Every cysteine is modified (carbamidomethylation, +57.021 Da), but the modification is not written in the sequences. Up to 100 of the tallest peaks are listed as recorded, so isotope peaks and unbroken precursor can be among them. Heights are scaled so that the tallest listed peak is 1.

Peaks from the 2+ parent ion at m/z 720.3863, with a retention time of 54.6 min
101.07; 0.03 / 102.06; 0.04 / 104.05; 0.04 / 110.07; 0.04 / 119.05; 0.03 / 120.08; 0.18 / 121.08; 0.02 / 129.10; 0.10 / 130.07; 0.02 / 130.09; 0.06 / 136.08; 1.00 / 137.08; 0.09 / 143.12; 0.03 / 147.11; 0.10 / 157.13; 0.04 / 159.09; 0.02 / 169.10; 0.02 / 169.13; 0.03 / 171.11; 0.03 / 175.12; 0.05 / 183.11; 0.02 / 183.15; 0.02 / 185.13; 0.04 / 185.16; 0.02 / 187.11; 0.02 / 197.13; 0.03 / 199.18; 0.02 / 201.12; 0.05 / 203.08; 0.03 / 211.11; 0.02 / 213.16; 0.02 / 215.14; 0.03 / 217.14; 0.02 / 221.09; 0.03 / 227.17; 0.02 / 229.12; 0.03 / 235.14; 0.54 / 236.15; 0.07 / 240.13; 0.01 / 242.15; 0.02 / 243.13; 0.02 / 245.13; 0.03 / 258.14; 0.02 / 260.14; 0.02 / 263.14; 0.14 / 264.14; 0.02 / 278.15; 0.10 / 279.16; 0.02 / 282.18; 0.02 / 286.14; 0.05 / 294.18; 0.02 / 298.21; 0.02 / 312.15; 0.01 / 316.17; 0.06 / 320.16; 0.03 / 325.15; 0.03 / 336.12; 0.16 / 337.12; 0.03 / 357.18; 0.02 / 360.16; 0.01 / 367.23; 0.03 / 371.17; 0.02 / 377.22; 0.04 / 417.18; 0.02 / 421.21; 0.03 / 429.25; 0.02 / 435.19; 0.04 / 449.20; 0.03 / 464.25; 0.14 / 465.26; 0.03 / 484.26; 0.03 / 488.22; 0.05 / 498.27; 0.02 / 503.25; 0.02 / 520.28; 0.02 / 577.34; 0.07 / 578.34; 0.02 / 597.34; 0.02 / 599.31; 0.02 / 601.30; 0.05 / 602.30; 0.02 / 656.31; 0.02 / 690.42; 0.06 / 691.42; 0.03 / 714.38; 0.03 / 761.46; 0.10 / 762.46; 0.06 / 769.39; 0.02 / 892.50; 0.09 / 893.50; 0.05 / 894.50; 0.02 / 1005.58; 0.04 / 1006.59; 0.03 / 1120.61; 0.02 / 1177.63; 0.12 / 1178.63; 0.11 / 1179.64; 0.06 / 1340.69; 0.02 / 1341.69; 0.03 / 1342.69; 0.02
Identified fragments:
147.11: y(1) +K
278.15: y(2) +M
377.22: y(3) +V
464.25: y(4) +S
577.34: y(5) +L
690.42: y(6) +L
761.46: y(7) +A
892.50: y(8) +M
1005.58: y(9) +L
1120.61: y(10) +D
1177.63: y(11) +G
1340.69: y(12) +Y
263.14: b(2) +VY
320.16: b(3) +G
435.19: b(4) +D
129.10: y(1)-H2O
130.09: y(1)-NH3
260.14: y(2)-H2O
245.13: b(2)-H2O
417.18: b(4)-H2O
235.14: a(2)
157.13: int(AL-CO)
169.10: int(SV-H2O)
183.11: int(LS-H2O)
185.13: int(AL)
187.11: int(SV)
199.18: int(LL-CO)
201.12: int(LS)
203.08: int(MA)
221.09: int(YG)
227.17: int(LL)
229.12: int(DL)
286.14: int(GDL)
298.21: int(ALL)
316.17: int(LMA)
336.12: int(YGD)
360.16: int(DLM)
429.25: int(LMAL)
449.20: int(YGDL)
104.05: immonium M
136.08: immonium Y
137.08: immonium Y iso1
236.15: a(2) iso1
264.14: b(2) iso1
279.16: y(2) iso1
337.12: int(YGD) iso1
465.26: y(4) iso1
578.34: y(5) iso1
691.42: y(6) iso1
762.46: y(7) iso1
893.50: y(8) iso1
894.50: y(8) iso2
1006.59: y(9) iso1
1178.63: y(11) iso1
1179.64: y(11) iso2
1341.69: y(12) iso1
1342.69: y(12) iso2
Peptide call: VYGDLMALLSVMK (prob. 0.99)
PTMs: none; Monoisotopic mass: 1438.7564 Da; Mass error: +1.1 ppm; Matched intensity: 78%; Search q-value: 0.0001; Measured neutral mass: 1438.758 Da; Order not shown by the fragments: none

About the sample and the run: Experimental condition: organism: SEM1b microbial consortium (Ruminiclostridium thermocellum, Coprothermobacter proteolyticus, Methanothermobacter thermautotrophicus and others); material: cells from culture; medium: spruce cellulose medium; time: 18 h. The digesting enzyme was trypsin. Instrument: Q Exactive; fragmentation: HCD.